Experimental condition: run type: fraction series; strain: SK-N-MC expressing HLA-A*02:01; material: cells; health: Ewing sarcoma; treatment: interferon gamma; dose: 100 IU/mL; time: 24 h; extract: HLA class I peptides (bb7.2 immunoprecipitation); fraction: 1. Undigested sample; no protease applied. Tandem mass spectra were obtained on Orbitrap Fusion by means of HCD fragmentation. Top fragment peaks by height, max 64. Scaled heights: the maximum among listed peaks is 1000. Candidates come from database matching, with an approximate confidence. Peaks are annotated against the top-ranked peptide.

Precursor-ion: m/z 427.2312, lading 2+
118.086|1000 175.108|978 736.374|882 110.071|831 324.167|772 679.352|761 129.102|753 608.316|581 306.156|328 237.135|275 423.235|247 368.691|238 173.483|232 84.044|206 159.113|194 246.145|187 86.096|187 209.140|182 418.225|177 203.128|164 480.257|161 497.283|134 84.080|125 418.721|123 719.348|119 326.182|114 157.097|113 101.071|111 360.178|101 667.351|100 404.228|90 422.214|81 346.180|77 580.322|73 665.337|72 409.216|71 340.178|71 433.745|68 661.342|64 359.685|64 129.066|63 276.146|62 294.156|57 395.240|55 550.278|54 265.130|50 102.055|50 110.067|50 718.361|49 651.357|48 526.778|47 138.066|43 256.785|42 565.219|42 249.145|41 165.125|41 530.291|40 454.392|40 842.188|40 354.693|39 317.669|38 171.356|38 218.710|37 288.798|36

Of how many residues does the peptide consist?
9 residues.

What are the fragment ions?
118.086 = y1 +V | 175.108 = y2 +G | 246.145 = y3 +A | 530.291 = y6 +VGQ | 667.351 = y7 +H | 324.167 = b3 +SVH | 423.235 = b4 +V | 480.257 = b5 +G | 608.316 = b6 +Q | 679.352 = b7 +A | 340.178 = b7^2 | 736.374 = b8 +G | 368.691 = b8^2 | 157.097 = y2-H2O | 306.156 = b3-H2O | 661.342 = b7-H2O | 718.361 = b8-H2O | 719.348 = b8-NH3 | 359.685 = b8-H2O^2 | 360.178 = b8-NH3^2 | 159.113 = a2 | 395.240 = a4 | 580.322 = a6 | 651.357 = a7 | 418.225 = parent-H2O^2 | 418.721 = parent-NH3^2 | 129.066 = internal AG | 209.140 = internal VH-CO | 237.135 = internal VH | 294.156 = internal HVG | 422.214 = internal HVGQ | 84.044 = imm. Q-NH3 | 101.071 = imm. Q | 110.071 = imm. H

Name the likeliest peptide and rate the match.
SVHVGQAGV
Probability correct: 99%
Other contenders: none close

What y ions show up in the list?
y1, y2, y3, y6 and y7.

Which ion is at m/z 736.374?
Ion: b8. m/z: 736.374. Corresponds to the first 8 residues (SVHVGQAG), charge 1+.